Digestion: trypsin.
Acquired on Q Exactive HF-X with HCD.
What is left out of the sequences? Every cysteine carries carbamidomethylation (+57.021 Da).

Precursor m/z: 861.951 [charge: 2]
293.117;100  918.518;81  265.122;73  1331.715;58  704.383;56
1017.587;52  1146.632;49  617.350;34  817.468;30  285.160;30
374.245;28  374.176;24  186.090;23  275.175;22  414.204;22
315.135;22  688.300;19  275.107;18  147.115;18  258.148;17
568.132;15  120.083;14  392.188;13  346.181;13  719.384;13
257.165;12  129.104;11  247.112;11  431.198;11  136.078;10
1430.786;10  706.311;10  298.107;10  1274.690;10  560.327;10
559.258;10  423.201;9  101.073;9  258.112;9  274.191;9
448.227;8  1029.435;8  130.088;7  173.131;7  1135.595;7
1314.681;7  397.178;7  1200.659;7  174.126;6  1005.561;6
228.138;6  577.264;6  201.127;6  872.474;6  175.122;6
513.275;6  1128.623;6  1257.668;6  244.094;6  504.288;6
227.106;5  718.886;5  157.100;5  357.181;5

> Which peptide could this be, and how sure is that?
EYVGQEVTLSGWVQK (99%)

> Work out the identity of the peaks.
m/z 101.073: imm. Q
m/z 129.104: y1-H2O
m/z 130.088: y1-NH3
m/z 136.078: imm. Y
m/z 147.115: y1
m/z 157.100: internal VG
m/z 173.131: internal VT-CO
m/z 186.090: internal GQ
m/z 201.127: internal VT
m/z 228.138: internal VQ
m/z 257.165: y2-H2O
m/z 258.112: internal QE
m/z 258.148: y2-NH3
m/z 265.122: a2
m/z 275.107: b2-H2O
m/z 275.175: y2
m/z 285.160: internal VGQ
m/z 293.117: b2
m/z 315.135: internal GQE
m/z 357.181: internal QEV
m/z 374.176: b3-H2O
m/z 374.245: y3
m/z 392.188: b3
m/z 414.204: internal VGQE
m/z 431.198: b4-H2O
m/z 448.227: internal YVGQ
m/z 559.258: b5-H2O
m/z 560.327: y4
m/z 617.350: y5
m/z 688.300: b6-H2O
m/z 704.383: y6
m/z 706.311: b6
m/z 817.468: y7
m/z 918.518: y8
m/z 1017.587: y9
m/z 1128.623: y10-H2O
m/z 1146.632: y10
m/z 1257.668: y11-NH3
m/z 1274.690: y11
m/z 1314.681: y12-NH3
m/z 1331.715: y12
m/z 1430.786: y13